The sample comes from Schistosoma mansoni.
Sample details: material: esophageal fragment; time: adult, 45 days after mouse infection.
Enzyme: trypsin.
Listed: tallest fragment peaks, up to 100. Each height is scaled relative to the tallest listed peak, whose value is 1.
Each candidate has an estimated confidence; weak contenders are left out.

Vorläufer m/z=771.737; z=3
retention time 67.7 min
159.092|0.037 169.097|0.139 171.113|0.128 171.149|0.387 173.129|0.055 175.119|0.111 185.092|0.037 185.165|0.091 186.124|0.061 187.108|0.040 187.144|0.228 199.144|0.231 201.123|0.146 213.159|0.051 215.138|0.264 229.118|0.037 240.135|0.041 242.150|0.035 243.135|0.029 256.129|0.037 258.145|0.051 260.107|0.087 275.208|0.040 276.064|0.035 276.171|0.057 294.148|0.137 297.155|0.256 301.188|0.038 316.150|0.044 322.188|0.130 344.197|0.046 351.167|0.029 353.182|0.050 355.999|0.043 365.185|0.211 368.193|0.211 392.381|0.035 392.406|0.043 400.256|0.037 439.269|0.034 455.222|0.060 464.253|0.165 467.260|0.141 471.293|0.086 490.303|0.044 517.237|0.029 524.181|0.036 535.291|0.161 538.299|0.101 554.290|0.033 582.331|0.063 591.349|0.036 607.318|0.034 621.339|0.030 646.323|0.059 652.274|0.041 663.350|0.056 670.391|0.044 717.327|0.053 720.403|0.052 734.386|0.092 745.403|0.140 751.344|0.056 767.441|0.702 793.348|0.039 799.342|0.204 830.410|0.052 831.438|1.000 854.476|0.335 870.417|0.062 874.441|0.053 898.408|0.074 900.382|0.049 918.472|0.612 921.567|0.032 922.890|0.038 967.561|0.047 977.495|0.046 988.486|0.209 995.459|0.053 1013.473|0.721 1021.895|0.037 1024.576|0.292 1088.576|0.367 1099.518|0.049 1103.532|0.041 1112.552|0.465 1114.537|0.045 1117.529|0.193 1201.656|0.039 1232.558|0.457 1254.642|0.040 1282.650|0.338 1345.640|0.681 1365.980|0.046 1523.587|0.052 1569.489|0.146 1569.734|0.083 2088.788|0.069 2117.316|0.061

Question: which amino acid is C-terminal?
Lysine, K.

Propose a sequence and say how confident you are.
1. ITFKTFC(+57.02)DVLGLSPAQAVAM(+15.99)K - high, 99%

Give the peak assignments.
187.144 a2, 215.138 b2, 240.135 int(GLS-18), 242.150 int(AVA), 256.129 int(SPA), 258.145 int(GLS), 294.148 y2, 297.155 int(PAQ), 301.188 y3-64, 344.197 b3-18, 365.185 y3, 368.193 int(PAQA), 400.256 y4-64, 464.253 y4, 467.260 int(PAQAV), 471.293 y5-64, 490.303 b4, 524.181 int(TFC(+57.02)D), 535.291 y5, 538.299 int(PAQAVA), 591.349 b5, 646.323 y6-17, 663.350 y6, 670.391 y7-64, 720.403 b6-18, 734.386 y7, 767.441 y8-64, 831.438 y8, 854.476 y9-64, 918.472 y9, 967.561 y10-64, 995.459 b8-18, 1013.473 b8, 1024.576 y11-64, 1088.576 y11, 1112.552 b9, 1201.656 y12, 1282.650 b11
Likely also present: VVLDENEYFLFR, 2+, precursor 772.39. Ions: 175.119 y1, 199.144 b2, 322.188 y2, 745.403 y5, 874.441 y6, 988.486 y7, 1117.529 y8, 1232.558 y9, 1345.640 y10